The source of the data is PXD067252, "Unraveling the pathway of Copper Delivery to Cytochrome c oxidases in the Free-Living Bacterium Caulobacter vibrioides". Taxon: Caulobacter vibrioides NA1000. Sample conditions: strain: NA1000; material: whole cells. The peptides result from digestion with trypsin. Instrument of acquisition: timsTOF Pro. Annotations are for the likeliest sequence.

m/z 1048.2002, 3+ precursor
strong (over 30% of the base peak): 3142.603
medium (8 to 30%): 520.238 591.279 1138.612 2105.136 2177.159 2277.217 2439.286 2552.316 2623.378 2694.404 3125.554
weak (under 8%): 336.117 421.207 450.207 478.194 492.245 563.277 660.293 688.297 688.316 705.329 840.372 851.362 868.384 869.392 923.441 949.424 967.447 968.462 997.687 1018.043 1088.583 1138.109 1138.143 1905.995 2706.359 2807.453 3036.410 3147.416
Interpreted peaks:
1905.995,y18
2105.136,y20
1088.583,y21++
1138.109,y22++
2552.316,y24
2623.378,y25
2694.404,y26
2807.453,y27
336.117,b3
520.238,b5
591.279,b6
705.329,b7
868.384,b8
967.447,b9
688.297,b7-NH3
851.362,b8-NH3
949.424,b9-H2O
492.245,a5
3142.603,precursor
1138.612,y22++ isotope
Peptide matches:
- GYDIAANYVAAQYALLGVKPAGDNGSFLQR - 90%
Chemical formula: C142H216N38O43 | Calculated monoisotopic mass: 3141.5883 Da | Error: -3.0 ppm | Share of listed intensity explained: 67% | Cleavages seen: 9 of 29 | From protein: Aminopeptidase (CCNA_02933, A0A0H3CBT6) | Protein positions: 77-106 | Protein's organism: Caulobacter vibrioides | Precursor neutral mass: 3141.579 Da | Residues the ladder does not order: G1-D3, A11-Q12, Y13-R30